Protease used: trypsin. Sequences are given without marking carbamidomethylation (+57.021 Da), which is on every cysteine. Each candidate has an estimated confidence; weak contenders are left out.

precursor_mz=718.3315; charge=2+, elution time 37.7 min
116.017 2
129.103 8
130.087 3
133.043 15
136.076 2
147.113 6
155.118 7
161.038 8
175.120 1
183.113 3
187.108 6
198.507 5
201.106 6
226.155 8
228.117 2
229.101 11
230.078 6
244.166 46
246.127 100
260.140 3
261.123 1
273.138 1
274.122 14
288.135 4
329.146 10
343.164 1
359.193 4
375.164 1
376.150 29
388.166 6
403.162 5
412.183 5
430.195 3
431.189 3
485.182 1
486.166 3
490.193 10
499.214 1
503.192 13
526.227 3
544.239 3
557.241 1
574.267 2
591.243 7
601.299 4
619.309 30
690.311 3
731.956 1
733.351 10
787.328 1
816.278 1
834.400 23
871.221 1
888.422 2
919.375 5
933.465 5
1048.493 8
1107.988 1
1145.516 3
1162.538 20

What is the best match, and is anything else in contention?
CINDVTNPYDPK
Confidence: secure, 99%

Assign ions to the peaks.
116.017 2 ?
129.103 8 y1-H2O
130.087 3 y1-NH3
133.043 15 a1
136.076 2 Imm-Y
147.113 6 y1
155.118 7 ?
161.038 8 ?
175.120 1 ?
183.113 3 ?
187.108 6 ?
198.507 5 ?
201.106 6 ?
226.155 8 y2-H2O
228.117 2 ?
229.101 11 ?
230.078 6 int ND
244.166 46 y2
246.127 100 a2
260.140 3 ?
261.123 1 int PY
273.138 1 ?
274.122 14 b2
288.135 4 ?
329.146 10 int NDV
343.164 1 int IND
359.193 4 y3
375.164 1 int NPY
376.150 29 int PYD
388.166 6 b3
403.162 5 ?
412.183 5 ?
430.195 3 int NDVT
431.189 3 ?
485.182 1 b4-H2O
486.166 3 b4-NH3
490.193 10 int NPYD
499.214 1 ?
503.192 13 b4
526.227 3 ?
544.239 3 ?
557.241 1 ?
574.267 2 ?
591.243 7 ?
601.299 4 y5-H2O
619.309 30 y5
690.311 3 ?
731.956 1 ?
733.351 10 y6
787.328 1 ?
816.278 1 ?
834.400 23 y7
871.221 1 ?
888.422 2 ?
919.375 5 ?
933.465 5 y8
1048.493 8 y9
1107.988 1 ?
1145.516 3 y10-NH3
1162.538 20 y10

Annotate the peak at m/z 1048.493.
You are looking at y9 at m/z 1048.493, which corresponds to the last 9 residues (DVTNPYDPK), charge 1+.

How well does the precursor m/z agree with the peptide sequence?
The mass error is +2.4 ppm, as the calculated m/z is 718.3297.